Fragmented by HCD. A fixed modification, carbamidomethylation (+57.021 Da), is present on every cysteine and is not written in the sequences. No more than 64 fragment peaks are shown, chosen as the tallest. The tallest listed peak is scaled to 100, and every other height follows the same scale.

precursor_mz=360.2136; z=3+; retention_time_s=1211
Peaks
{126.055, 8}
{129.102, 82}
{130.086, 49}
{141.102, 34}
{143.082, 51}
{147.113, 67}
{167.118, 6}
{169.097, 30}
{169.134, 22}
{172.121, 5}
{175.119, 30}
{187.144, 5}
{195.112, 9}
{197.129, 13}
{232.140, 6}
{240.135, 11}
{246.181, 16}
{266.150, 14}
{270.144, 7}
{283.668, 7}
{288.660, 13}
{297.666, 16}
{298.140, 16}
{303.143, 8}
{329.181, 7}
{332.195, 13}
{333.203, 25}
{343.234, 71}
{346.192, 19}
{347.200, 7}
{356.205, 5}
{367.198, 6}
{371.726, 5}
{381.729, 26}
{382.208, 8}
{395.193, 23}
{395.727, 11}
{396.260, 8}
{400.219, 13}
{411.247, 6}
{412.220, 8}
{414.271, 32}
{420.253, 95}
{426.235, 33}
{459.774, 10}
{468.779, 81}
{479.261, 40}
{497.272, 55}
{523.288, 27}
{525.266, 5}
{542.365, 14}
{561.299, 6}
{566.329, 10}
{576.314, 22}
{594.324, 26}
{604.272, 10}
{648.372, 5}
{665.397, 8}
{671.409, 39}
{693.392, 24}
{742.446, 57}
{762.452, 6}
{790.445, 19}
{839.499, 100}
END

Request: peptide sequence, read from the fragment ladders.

The precursor is at m/z 360.2136, its charge is 3+, and its neutral mass is 1077.619 Da.

y series (read from the C-terminus; start 19.018, water plus a proton):
y1 147.113: +128.095 = K
y2 246.181: +99.068 = V
y3 343.234: +97.053 = P
y4 414.271: +71.037 = A
y5 542.365: +128.094 = K
y6 671.409: +129.044 = E
y7 742.446: +71.037 = A
y8 839.499: +97.053 = P
Remaining mass between the last y ion and MH+: 239.13 = unidentified residues

b series (read from the N-terminus; start 1.007, a proton):
b2 143.082: +142.075 = tentatively A + A
b3 240.135: +97.053 = P

Combined: <142.075>PPAEKAPVK. These steps give only the mass of each gap.

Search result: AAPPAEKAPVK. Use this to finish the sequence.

The gap of 142.075 is AA, calculated 142.074.
Total: 1077.618 Da calculated, 1077.619 Da from the precursor.

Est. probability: 0.99
Identified fragments: 129.102: y1-H2O | 130.086: y1-NH3 | 141.102: internal AP-CO | 143.082: b2 | 147.113: y1 | 167.118: internal PP-CO | 169.097: internal AP | 169.134: internal PV-CO | 172.121: y3²⁺ | 195.112: internal PP | 197.129: internal PV | 240.135: b3 | 246.181: y2 | 266.150: internal APP | 298.140: internal PAE | 329.181: internal AEK | 343.234: y3 | 371.726: y7²⁺ | 395.193: internal PPAE | 396.260: y4-H2O | 400.219: internal AEKA | 411.247: y8-H2O²⁺ | 414.271: y4 | 420.253: y8²⁺ | 426.235: internal PAEK | 459.774: y9-H2O²⁺ | 468.779: y9²⁺ | 497.272: internal PAEKA | 523.288: internal PPAEK | 542.365: y5 | 594.324: internal PPAEKA | 671.409: y6 | 742.446: y7 | 839.499: y8